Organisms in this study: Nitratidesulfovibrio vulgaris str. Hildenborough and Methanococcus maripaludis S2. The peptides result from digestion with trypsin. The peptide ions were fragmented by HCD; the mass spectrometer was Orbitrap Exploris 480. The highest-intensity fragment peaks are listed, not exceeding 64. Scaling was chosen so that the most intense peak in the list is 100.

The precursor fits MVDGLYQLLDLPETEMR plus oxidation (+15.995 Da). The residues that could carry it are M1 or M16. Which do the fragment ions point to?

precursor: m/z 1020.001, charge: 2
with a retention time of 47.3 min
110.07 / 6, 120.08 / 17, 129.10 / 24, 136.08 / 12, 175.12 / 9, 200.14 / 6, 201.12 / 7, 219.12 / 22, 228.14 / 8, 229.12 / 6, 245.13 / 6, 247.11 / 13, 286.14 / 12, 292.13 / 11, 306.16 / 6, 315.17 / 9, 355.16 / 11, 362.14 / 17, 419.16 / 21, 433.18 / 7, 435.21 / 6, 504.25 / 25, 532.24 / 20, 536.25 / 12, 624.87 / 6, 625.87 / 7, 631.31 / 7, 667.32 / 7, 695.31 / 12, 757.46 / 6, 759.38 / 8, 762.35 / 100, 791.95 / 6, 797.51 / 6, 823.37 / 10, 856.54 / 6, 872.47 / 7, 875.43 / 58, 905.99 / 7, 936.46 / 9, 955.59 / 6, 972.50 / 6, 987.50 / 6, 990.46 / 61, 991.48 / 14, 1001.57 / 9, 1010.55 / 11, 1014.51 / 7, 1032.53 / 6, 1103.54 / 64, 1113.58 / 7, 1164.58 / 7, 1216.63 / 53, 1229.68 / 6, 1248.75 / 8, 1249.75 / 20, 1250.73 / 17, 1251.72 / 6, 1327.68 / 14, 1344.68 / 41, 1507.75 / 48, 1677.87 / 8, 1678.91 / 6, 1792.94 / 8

The modification is on M1: M[+15.9949]VDGLYQLLDLPETEMR. M1 fits y6 at 762.35, y8 at 990.46 and y9 at 1103.54; the alternative, M16, fails to.

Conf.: 99%
Fragment ions: {"136.08": "Imm-Y", "175.12": "y1", "201.12": "internal-LD-CO", "219.12": "a2", "229.12": "internal-LD", "247.11": "b2", "286.14": "internal-DGL", "292.13": "internal-YQ", "306.16": "y2", "355.16": "b4-CH4SO", "362.14": "b3", "419.16": "b4", "435.21": "y3", "504.25": "a5", "532.24": "b5", "536.25": "y4", "631.31": "b6-CH4SO", "667.32": "a6", "695.31": "b6", "762.35": "y6", "823.37": "b7", "875.43": "y7", "936.46": "b8", "990.46": "y8", "1103.54": "y9", "1164.58": "b10", "1216.63": "y10", "1327.68": "y11-NH3", "1344.68": "y11", "1507.75": "y12", "1677.87": "y14"}